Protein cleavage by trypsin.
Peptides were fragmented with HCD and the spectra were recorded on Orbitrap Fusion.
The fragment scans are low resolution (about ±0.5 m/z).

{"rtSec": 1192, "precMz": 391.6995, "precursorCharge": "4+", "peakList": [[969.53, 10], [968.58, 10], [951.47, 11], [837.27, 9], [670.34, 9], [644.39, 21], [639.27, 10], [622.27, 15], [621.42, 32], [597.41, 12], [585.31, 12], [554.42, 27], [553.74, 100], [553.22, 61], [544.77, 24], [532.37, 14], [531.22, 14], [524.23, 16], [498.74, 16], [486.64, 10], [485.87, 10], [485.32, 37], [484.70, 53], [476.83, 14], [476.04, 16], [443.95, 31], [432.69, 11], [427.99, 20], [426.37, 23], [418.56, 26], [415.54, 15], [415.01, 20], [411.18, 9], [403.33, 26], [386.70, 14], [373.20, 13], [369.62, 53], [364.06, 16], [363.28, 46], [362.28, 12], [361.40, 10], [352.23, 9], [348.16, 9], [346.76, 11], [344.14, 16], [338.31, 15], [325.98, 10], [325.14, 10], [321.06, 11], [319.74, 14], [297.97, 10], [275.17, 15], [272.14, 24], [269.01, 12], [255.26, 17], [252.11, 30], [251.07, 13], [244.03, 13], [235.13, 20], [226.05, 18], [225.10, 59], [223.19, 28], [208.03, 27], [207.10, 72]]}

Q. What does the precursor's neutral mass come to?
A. Result 1562.769 Da; calc: (m/z − 1.00728) × 4.

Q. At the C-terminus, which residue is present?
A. It is arginine (R).

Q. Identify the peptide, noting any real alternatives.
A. AYSHHNESPLRPR
Posterior probability: 99%

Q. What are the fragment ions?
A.
a2 207.10
b2 235.13
y2 272.14
y6²⁺ 363.28
y9³⁺ 369.62
y3-NH3 or b7-H2O²⁺ 411.18
y11³⁺ 443.95
y8²⁺ 484.70
y9²⁺ 553.74
y5-NH3 or y10²⁺ 621.42
y8 968.58